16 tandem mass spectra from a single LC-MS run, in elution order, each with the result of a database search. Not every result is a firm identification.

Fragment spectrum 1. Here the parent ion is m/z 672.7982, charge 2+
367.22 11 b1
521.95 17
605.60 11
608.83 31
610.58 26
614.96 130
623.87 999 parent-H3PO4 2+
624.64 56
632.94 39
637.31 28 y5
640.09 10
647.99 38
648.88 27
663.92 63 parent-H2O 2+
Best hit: [TMT6plex]-HS[Phospho]SSYNQGR - outside chance; alternatively [TMT6plex]-HSS[Phospho]SYNQGR - outside chance; alternatively [TMT6plex]-HSSS[Phospho]YNQGR - outside chance
The site of the modification is ambiguous.
Protein match: Synaptoporin (Synpr, Q8BGN8)

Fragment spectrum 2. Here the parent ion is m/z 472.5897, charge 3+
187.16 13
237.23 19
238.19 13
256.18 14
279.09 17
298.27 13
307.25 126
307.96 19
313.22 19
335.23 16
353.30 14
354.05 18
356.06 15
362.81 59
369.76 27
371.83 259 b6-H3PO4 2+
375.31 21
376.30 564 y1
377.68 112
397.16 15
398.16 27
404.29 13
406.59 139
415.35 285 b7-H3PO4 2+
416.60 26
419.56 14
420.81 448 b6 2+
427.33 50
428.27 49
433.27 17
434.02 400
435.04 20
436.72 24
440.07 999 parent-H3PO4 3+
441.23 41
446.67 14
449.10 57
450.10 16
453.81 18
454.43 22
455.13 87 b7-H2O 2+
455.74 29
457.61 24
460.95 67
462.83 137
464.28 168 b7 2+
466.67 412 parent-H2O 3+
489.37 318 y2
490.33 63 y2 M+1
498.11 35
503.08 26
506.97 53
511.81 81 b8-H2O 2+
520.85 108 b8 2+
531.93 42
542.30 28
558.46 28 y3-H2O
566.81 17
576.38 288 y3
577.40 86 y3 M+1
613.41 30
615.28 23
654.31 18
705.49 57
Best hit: [TMT6plex]-S[Phospho]ASPTSSIK[TMT6plex] - outside chance; alternatively [TMT6plex]-SAS[Phospho]PTSSIK[TMT6plex] - outside chance; alternatively [TMT6plex]-EGGS[Phospho]SLSIK[TMT6plex] - outside chance; alternatively [TMT6plex]-SASPT[Phospho]SSIK[TMT6plex] - outside chance

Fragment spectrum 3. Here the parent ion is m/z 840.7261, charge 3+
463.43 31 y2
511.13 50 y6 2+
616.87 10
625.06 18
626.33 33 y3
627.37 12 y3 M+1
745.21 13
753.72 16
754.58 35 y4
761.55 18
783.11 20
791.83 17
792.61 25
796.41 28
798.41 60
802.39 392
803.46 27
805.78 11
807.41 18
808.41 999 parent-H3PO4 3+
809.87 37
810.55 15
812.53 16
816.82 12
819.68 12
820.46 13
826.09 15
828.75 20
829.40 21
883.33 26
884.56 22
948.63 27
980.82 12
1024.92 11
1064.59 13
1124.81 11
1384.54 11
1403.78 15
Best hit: [TMT6plex]-QTTGSGS[Phospho]SQELDHEQYSK[TMT6plex] - uncertain; alternatively [TMT6plex]-QTTGSGSS[Phospho]QELDHEQYSK[TMT6plex] - outside chance; alternatively [TMT6plex]-QTTGS[Phospho]GSSQELDHEQYSK[TMT6plex] - outside chance; alternatively [TMT6plex]-QT[Phospho]TGSGSSQELDHEQYSK[TMT6plex] - outside chance
The site of the modification is ambiguous.
Protein match: Regulating synaptic membrane exocytosis protein 1 (Rims1, Q99NE5)

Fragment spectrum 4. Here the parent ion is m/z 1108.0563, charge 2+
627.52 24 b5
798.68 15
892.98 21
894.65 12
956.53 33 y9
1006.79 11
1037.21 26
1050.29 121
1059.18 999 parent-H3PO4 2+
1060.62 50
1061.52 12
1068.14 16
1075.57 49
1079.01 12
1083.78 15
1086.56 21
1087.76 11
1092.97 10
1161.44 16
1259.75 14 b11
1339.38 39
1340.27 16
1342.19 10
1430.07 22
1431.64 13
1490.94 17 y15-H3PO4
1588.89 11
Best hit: [TMT6plex]-ATGPAPGPS[Phospho]VDRETVAAPGR - uncertain

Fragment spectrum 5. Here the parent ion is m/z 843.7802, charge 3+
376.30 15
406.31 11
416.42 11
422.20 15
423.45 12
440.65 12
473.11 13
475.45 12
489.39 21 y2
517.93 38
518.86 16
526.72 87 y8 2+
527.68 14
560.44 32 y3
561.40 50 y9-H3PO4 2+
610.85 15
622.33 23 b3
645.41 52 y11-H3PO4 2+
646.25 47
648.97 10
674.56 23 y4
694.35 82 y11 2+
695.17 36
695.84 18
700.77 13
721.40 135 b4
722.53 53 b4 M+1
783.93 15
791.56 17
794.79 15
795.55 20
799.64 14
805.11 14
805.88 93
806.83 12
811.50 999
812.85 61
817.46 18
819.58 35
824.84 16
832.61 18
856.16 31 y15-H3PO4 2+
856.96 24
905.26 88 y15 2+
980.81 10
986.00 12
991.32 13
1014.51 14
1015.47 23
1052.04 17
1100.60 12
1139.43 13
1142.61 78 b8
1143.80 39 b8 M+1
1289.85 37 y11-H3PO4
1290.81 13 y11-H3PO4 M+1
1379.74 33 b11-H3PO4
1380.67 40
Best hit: [TMT6plex]-TYQVPPVQPAS[Phospho]PGSHNALK[TMT6plex] - probable; alternatively [TMT6plex]-TYQVPPVQPASPGS[Phospho]HNALK[TMT6plex] - outside chance
The site of the modification is ambiguous.
Mods: a TMT 6/10/11-plex tag on the N-terminus, phosphorylation on S11 and a TMT 6/10/11-plex tag on K19
Formula: C105[13C]8H180N27[15N]2O34P
Monoisotopic mass: 2528.3194 Da
Protein match: WD repeat-containing protein 7 (Wdr7, Q920I9)

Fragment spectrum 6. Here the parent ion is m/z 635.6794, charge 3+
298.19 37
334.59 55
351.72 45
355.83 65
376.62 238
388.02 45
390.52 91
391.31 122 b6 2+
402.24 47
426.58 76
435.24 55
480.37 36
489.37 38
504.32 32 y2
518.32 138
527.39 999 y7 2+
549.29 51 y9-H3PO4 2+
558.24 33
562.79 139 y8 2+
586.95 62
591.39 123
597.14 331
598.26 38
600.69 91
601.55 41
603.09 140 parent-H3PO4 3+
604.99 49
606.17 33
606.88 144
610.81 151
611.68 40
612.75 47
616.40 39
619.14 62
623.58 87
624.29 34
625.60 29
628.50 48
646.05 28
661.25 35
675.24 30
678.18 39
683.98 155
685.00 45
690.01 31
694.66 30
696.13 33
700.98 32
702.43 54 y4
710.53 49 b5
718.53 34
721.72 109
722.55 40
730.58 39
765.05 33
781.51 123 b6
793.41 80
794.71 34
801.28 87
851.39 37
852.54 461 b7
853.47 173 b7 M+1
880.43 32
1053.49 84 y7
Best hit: [TMT6plex]-NVPGLAAPSS[Phospho]PTQK[TMT6plex] - probable
Mods: a TMT 6/10/11-plex tag on the N-terminus, phosphorylation on S10 and a TMT 6/10/11-plex tag on K14
Formula: C75[13C]8H140N19[15N]2O27P
Monoisotopic mass: 1904.0174 Da
Protein match: Serine/threonine-protein phosphatase 6 regulatory subunit 2 (Ppp6r2, Q8R3Q2)

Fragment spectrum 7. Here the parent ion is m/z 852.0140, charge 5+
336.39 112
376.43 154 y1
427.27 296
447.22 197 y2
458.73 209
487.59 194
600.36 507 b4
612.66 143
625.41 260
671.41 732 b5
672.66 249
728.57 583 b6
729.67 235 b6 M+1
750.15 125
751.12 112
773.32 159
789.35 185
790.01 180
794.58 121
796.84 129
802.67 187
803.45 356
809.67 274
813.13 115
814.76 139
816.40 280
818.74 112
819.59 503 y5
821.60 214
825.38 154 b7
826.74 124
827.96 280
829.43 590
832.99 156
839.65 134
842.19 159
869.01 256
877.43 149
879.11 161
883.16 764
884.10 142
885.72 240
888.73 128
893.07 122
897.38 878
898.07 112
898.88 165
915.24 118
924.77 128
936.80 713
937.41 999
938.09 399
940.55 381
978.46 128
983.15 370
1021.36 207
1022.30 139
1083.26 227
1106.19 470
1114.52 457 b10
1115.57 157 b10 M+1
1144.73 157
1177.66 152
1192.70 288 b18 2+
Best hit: [TMT6plex]-VSALAGPSSDDENEEES[Phospho]K[TMT6plex]PEK[TMT6plex]EDEPQEDAK[TMT6plex] - uncertain; alternatively [TMT6plex]-VSALAGPSS[Phospho]DDENEEESK[TMT6plex]PEK[TMT6plex]EDEPQEDAK[TMT6plex] - outside chance; alternatively [TMT6plex]-VSALAGPS[Phospho]SDDENEEESK[TMT6plex]PEK[TMT6plex]EDEPQEDAK[TMT6plex] - outside chance
The site of the modification is ambiguous.
Protein match: E3 ubiquitin-protein ligase HECTD1 (Hectd1, Q69ZR2)

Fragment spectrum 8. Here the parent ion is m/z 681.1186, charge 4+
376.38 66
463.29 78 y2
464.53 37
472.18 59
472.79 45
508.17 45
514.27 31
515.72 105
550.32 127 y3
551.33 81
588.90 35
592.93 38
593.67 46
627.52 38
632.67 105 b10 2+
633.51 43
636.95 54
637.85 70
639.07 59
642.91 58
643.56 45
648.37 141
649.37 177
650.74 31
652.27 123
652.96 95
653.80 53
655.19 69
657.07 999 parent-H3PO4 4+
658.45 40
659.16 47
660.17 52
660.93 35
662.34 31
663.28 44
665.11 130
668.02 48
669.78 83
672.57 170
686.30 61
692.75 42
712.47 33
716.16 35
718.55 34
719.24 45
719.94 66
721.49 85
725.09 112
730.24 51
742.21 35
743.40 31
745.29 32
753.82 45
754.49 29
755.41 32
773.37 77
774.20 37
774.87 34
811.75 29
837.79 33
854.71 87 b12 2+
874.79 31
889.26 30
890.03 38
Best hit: [TMT6plex]-TLLSETSSQSSK[TMT6plex]S[Phospho]PSLSSK[TMT6plex] - uncertain; alternatively [TMT6plex]-TLLSETSSQSSK[TMT6plex]SPS[Phospho]LSSK[TMT6plex] - outside chance; alternatively [TMT6plex]-TLLSETS[Phospho]SQSSK[TMT6plex]SPSLSSK[TMT6plex] - outside chance
The site of the modification is ambiguous.
Protein match: Ubiquitin carboxyl-terminal hydrolase 24 (Usp24, B1AY13)

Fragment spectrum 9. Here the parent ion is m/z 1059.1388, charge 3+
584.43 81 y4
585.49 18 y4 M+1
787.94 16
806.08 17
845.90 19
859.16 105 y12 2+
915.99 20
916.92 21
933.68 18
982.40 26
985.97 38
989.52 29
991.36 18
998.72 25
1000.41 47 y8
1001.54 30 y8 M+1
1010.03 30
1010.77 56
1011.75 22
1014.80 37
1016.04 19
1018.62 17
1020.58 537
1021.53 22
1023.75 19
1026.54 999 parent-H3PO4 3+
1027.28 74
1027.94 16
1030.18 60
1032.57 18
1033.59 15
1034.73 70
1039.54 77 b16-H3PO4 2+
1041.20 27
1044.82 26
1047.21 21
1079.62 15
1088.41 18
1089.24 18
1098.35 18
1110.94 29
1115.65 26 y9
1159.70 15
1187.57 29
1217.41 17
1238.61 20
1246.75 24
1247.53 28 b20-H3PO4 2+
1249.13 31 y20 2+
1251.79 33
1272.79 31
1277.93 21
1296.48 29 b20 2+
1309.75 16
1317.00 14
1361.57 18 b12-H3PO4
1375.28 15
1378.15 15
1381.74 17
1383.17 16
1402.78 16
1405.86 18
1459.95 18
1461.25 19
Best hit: [TMT6plex]-S[Phospho]PQGSSESTSSDK[TMT6plex]EDDEATDYVFR - uncertain; alternatively [TMT6plex]-SPQGSSESTS[Phospho]SDK[TMT6plex]EDDEATDYVFR - outside chance; alternatively [TMT6plex]-SPQGSSEST[Phospho]SSDK[TMT6plex]EDDEATDYVFR - outside chance; alternatively [TMT6plex]-SPQGSSESTSS[Phospho]DK[TMT6plex]EDDEATDYVFR - outside chance
The site of the modification is ambiguous.

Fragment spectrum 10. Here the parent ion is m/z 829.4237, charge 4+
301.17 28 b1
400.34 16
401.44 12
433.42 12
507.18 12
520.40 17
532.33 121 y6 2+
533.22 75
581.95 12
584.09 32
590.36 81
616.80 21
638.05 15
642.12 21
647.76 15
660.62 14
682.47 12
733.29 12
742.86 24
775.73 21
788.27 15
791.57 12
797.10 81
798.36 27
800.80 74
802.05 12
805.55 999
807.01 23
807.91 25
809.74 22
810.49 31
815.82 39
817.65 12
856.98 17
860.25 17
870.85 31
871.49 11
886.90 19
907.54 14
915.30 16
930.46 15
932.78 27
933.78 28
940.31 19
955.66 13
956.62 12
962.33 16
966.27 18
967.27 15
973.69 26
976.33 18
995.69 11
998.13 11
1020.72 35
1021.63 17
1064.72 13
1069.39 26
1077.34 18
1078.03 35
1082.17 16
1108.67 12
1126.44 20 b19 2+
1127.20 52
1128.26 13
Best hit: [TMT6plex]-AVPNVDAGSIISDTERS[Phospho]DDGK[TMT6plex]ESGK[TMT6plex] - uncertain; alternatively [TMT6plex]-AVPNVDAGSIIS[Phospho]DTERSDDGK[TMT6plex]ESGK[TMT6plex] - outside chance; alternatively [TMT6plex]-AVPNVDAGSIISDT[Phospho]ERSDDGK[TMT6plex]ESGK[TMT6plex] - outside chance; alternatively [TMT6plex]-AVPNVDAGS[Phospho]IISDTERSDDGK[TMT6plex]ESGK[TMT6plex] - outside chance
The site of the modification is ambiguous.
Protein match: Neurobeachin (Nbea, Q9EPN1)

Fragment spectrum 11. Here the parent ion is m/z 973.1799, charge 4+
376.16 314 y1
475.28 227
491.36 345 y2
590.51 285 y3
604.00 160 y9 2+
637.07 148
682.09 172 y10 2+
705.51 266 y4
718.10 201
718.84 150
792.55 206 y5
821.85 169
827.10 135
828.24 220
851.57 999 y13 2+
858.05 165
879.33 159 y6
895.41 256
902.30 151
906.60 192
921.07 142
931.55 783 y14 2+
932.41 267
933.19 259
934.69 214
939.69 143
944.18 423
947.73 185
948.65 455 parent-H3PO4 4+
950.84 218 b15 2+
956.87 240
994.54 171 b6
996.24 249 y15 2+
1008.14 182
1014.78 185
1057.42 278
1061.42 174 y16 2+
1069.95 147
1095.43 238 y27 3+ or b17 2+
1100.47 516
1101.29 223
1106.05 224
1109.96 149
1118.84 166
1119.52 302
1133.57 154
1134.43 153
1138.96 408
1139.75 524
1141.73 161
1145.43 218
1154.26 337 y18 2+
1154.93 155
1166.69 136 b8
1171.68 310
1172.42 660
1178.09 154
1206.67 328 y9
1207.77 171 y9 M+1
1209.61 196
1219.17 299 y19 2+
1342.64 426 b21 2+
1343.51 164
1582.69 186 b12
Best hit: [TMT6plex]-VPT[Phospho]EEEDGSSLEADMEC[Carbamidomethyl]PNQRPTESSDVDK[TMT6plex] - favoured; alternatively [TMT6plex]-VPTEEEDGS[Phospho]SLEADMEC[Carbamidomethyl]PNQRPTESSDVDK[TMT6plex] - outside chance; alternatively [TMT6plex]-VPTEEEDGSS[Phospho]LEADMEC[Carbamidomethyl]PNQRPTESSDVDK[TMT6plex] - outside chance
The site of the modification is ambiguous.
Protein match: Heat shock protein 105 kDa (Hsph1, Q61699)

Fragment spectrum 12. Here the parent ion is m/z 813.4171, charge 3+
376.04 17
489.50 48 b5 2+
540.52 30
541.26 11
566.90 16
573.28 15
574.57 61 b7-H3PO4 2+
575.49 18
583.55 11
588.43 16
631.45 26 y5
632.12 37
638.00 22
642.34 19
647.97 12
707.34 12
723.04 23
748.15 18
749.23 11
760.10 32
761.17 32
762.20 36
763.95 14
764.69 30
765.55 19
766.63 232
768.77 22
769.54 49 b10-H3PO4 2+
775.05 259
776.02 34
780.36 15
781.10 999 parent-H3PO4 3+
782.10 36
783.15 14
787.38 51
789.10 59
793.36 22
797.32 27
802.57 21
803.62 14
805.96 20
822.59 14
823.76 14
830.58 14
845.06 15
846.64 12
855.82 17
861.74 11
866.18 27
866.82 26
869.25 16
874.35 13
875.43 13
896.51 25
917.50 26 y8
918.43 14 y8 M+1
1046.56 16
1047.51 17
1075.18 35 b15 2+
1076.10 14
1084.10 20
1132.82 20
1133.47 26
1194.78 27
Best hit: [TMT6plex]-K[TMT6plex]YGGITS[Phospho]FENTAIEVDR - favoured; alternatively [TMT6plex]-K[TMT6plex]YGGIT[Phospho]SFENTAIEVDR - outside chance
The site of the modification is ambiguous.
Protein match: Sodium-dependent proline transporter (Slc6a7, Q6PGE7)

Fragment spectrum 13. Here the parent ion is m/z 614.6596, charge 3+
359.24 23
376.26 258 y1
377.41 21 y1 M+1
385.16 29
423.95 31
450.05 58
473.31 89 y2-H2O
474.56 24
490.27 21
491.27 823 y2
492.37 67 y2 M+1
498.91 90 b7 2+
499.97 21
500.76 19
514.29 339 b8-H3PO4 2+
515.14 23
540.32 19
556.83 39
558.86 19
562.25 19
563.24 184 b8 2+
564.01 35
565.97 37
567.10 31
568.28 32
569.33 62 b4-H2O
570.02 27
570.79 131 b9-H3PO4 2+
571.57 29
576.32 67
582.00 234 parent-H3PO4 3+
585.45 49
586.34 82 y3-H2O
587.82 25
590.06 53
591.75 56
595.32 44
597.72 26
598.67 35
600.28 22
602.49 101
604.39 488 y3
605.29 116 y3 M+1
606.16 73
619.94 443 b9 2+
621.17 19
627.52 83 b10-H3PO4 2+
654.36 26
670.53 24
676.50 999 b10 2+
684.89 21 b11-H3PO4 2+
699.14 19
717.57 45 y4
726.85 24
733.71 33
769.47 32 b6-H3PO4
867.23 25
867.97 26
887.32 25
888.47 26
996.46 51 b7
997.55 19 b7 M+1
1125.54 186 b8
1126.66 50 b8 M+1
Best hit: [TMT6plex]-TANAS[Phospho]LEEIIDK[TMT6plex] - uncertain; alternatively [TMT6plex]-T[Phospho]ANASLEEIIDK[TMT6plex] - uncertain
The site of the modification is ambiguous.
Protein match: Intermembrane lipid transfer protein VPS13C (Vps13c, Q8BX70)

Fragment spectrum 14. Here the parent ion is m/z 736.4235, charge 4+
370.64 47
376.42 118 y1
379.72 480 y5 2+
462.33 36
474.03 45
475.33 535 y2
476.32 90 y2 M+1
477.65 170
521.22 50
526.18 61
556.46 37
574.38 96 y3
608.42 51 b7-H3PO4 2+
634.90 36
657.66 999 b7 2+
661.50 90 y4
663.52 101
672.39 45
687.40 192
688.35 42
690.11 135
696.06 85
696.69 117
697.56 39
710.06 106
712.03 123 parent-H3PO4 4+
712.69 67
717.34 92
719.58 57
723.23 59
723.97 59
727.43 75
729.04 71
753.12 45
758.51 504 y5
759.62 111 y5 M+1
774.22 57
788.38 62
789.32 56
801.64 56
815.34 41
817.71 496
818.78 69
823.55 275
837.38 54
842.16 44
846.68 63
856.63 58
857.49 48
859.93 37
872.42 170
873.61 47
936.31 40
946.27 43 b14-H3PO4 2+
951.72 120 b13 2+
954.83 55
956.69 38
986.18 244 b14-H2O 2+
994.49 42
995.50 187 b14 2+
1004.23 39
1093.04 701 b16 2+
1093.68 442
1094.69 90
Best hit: [TMT6plex]-QQS[Phospho]FGVK[TMT6plex]PPPSPLSPVPSVVK[TMT6plex] - favoured; alternatively [TMT6plex]-QQSFGVK[TMT6plex]PPPS[Phospho]PLSPVPSVVK[TMT6plex] - outside chance
The site of the modification is ambiguous.
Protein match: Ras association (RalGDS/AF-6) and pleckstrin homology domains 1 (Raph1, F2Z3U3)

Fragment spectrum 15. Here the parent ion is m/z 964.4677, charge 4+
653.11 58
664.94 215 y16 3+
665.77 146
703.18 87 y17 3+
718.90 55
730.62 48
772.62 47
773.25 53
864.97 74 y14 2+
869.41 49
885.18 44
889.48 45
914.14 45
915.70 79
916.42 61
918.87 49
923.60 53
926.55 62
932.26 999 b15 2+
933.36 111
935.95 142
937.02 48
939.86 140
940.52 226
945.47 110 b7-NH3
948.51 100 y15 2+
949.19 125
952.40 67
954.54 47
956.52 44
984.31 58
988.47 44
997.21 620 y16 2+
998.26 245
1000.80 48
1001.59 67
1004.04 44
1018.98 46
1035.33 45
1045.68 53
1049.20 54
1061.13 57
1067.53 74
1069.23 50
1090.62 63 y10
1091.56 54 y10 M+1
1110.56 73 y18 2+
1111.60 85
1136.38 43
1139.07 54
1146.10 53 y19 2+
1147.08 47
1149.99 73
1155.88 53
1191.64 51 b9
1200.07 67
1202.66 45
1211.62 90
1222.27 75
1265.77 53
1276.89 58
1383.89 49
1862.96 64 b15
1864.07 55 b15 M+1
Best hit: [TMT6plex]-NVGNNSFNDIMEANLPS[Phospho]PSPK[TMT6plex]PTPSSDMTVR - uncertain; alternatively [TMT6plex]-NVGNNSFNDIMEANLPSPS[Phospho]PK[TMT6plex]PTPSSDMTVR - outside chance; alternatively [TMT6plex]-NVGNNSFNDIMEANLPSPSPK[TMT6plex]PTPSS[Phospho]DMTVR - outside chance
The site of the modification is ambiguous.

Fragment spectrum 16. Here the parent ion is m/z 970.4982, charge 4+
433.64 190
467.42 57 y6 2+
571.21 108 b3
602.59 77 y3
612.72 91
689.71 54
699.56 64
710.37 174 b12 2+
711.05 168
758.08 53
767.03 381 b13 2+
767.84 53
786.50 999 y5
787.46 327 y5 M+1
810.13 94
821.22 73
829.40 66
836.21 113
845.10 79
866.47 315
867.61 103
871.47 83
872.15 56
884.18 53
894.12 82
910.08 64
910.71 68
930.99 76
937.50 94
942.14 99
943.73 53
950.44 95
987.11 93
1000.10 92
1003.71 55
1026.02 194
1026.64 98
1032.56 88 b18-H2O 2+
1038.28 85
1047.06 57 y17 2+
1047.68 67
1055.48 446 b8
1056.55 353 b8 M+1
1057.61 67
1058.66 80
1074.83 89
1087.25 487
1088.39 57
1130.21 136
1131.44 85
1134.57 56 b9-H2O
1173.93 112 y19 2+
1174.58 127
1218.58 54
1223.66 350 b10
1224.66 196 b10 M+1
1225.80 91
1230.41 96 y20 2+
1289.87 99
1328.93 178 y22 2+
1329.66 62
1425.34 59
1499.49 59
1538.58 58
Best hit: [TMT6plex]-ILDPNSGEPAPVLSS[Phospho]PTPTDLSTFLSFPSPEK[TMT6plex] - uncertain; alternatively [TMT6plex]-ILDPNSGEPAPVLSSPTPTDLSTFLSFPS[Phospho]PEK[TMT6plex] - outside chance; alternatively [TMT6plex]-ILDPNSGEPAPVLSSPT[Phospho]PTDLSTFLSFPSPEK[TMT6plex] - outside chance; alternatively [TMT6plex]-ILDPNSGEPAPVLS[Phospho]SPTPTDLSTFLSFPSPEK[TMT6plex] - outside chance
The site of the modification is ambiguous.

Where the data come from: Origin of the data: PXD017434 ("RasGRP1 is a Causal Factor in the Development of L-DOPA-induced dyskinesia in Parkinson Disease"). Source species: Mus musculus. Recorded for this sample: material: striatum; treatment: L-DOPA; extract: phosphopeptide enrichment (Fe-NTA). Protease used: trypsin. Spectra were recorded on Orbitrap Fusion using CID fragmentation. The fragment scans are low resolution (about ±0.5 m/z).